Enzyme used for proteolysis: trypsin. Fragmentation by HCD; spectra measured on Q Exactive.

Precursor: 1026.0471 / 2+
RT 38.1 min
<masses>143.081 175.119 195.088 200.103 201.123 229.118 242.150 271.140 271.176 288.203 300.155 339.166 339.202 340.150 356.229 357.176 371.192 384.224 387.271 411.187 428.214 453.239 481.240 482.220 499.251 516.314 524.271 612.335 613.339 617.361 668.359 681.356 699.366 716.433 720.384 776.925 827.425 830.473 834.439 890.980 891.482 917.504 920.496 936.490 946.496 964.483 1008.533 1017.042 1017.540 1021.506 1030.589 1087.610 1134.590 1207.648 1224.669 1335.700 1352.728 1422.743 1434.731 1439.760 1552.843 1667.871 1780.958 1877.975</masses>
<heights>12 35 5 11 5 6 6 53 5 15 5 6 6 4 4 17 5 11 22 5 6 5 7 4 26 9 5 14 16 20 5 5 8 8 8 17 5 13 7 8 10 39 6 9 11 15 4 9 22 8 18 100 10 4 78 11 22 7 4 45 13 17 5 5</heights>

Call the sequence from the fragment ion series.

With a charge of 2+, the precursor at m/z 1026.0471 amounts to 2050.080 Da as a neutral molecule.

We read the y series from the C-terminus, starting from water plus a proton (19.018):
y1 175.119: +156.101 = R
y2 288.203: +113.084 = L/I
y3 387.271: +99.068 = V
y4 516.314: +129.043 = E
y5 617.361: +101.047 = T
y6 716.433: +99.072 = V
y7 830.473: +114.040 = N
y8 917.504: +87.031 = S
y9 1030.589: +113.085 = L/I
y10 1087.610: +57.021 = G
y11 1224.669: +137.059 = H
y12 1352.728: +128.059 = Q
y13 1439.760: +87.032 = S
y14 1552.843: +113.083 = L/I
y15 1667.871: +115.028 = D
y16 1780.958: +113.087 = L/I
From the final y ion to the whole peptide (MH+): 270.13 = possibly N + R (order not shown)

Stepping through the b ions from the N-terminus, beginning from a proton (1.007):
b2 143.081: +142.074 = maybe A + A
b3 271.140: +128.059 = Q
b4 384.224: +113.084 = L/I
b5 499.251: +115.027 = D
b6 612.335: +113.084 = L/I
b7 699.366: +87.031 = S
b8 827.425: +128.059 = Q
b9 964.483: +137.058 = H
b10 1021.506: +57.023 = G
b11 1134.590: +113.084 = L/I
b? 1434.731: +300.141 = possibly H + Y, or N + W (order not shown)

Putting the steps together: [gap 142.074]QLDLSQHGLSNVTEVLR. This is not a full sequence. L stands for leucine or isoleucine, which have the same mass.

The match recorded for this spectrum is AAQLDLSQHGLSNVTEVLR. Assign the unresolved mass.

AA accounts for the 142.074 gap (calc. 142.074).
Its calculated mass is 2050.081 Da, and the precursor gives 2050.080.

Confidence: 99%
Peak assignments: 143.081 = b2, 175.119 = y1, 195.088 = HG internal, 200.103 = AQ internal, 201.123 = LS internal, 229.118 = LD internal, 242.150 = QL internal, 271.140 = b3, 271.176 = y2-NH3, 288.203 = y2, 356.229 = a4, 357.176 = QLD internal, 384.224 = b4, 387.271 = y3, 428.214 = AQLD internal, 481.240 = b5-H2O, 482.220 = b5-NH3, 499.251 = b5, 516.314 = y4, 612.335 = b6, 617.361 = y5, 668.359 = y12-NH3 2+, 681.356 = b7-H2O, 699.366 = b7, 716.433 = y6, 720.384 = y13 2+, 776.925 = y14 2+, 827.425 = b8, 830.473 = y7, 834.439 = y15 2+, 890.980 = y16 2+, 891.482 = y16 2+ isotope, 917.504 = y8, 936.490 = a9, 946.496 = y17-NH3 2+, 964.483 = b9, 1017.042 = precursor-H2O 2+, 1017.540 = precursor-NH3 2+, 1021.506 = b10, 1030.589 = y9, 1087.610 = y10, 1134.590 = b11, 1207.648 = y11-NH3, 1224.669 = y11, 1335.700 = y12-NH3, 1352.728 = y12, 1422.743 = y13-NH3, 1434.731 = b14, 1439.760 = y13, 1552.843 = y14, 1667.871 = y15, 1780.958 = y16